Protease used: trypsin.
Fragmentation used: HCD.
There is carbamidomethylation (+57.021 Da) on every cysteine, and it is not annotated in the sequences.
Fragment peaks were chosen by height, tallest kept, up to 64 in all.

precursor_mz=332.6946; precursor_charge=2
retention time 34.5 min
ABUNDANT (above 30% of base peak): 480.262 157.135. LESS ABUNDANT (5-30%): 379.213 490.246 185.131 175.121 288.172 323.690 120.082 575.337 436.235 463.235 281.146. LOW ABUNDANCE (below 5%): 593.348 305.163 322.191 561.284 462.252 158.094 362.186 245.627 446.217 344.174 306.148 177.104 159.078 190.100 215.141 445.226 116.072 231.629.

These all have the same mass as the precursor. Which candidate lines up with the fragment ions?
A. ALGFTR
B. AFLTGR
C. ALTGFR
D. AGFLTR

Answer: C (ALTGFR).

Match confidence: 99%
Interpreted peaks: imm. F at 120.08, a2 at 157.14, y1-NH3 at 158.09, int. TG at 159.08, y1 at 175.12, b2 at 185.13, int. LT at 215.14, y4-H2O^2 at 231.63, y5-H2O^2 at 288.17, y2-NH3 at 305.16, int. TGF at 306.15, y2 at 322.19, prec-H2O^2 at 323.69, y3-NH3 at 362.19, y3 at 379.21, y4-H2O at 462.25, y4-NH3 at 463.24, y4 at 480.26, y5-H2O at 575.34, y5 at 593.35